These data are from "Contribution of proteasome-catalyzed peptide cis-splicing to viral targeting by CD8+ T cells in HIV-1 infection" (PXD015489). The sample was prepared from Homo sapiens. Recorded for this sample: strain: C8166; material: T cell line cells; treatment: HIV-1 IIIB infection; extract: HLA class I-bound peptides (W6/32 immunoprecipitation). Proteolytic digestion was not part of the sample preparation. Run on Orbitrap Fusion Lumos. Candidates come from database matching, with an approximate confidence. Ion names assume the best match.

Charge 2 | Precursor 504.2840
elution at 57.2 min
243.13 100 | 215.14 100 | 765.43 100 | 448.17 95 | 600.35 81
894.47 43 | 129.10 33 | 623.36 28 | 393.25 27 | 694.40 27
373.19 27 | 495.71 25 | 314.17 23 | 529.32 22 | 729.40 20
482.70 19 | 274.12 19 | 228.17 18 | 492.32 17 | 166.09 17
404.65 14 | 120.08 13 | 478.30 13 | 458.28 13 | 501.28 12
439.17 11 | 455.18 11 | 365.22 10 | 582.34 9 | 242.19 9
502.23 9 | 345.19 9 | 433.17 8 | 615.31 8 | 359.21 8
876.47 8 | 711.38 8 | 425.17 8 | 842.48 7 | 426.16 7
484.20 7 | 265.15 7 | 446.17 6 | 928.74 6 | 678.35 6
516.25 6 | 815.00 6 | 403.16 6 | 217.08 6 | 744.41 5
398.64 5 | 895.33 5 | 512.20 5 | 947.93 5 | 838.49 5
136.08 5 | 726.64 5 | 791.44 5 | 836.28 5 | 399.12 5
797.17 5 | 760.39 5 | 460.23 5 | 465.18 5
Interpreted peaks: 166.09 [y1], 265.15 [y2], 393.25 [y3], 492.32 [y4], 623.36 [y5], 694.40 [y6], 765.43 [y7], 894.47 [y8], 243.13 [b2], 314.17 [b3], 516.25 [b5], 615.31 [b6], 842.48 [b8], 876.47 [y8-18], 215.14 [a2], 228.17 [internal-VK], 274.12 [internal-AAM], 359.21 [internal-MVK], 373.19 [internal-AAMV], 458.28 [internal-MVKV], 120.08 [imm(F)]
Best hit: IEAAMVKVF (very strong)
Mods: none
Molecular formula: C47H78N10O12S
Precursor mass error: +1.3 ppm
Matched intensity: 53%
Backbone bonds with an ion: 8 of 8
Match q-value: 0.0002
Organism: Homo sapiens
Residues whose order the peaks leave open: none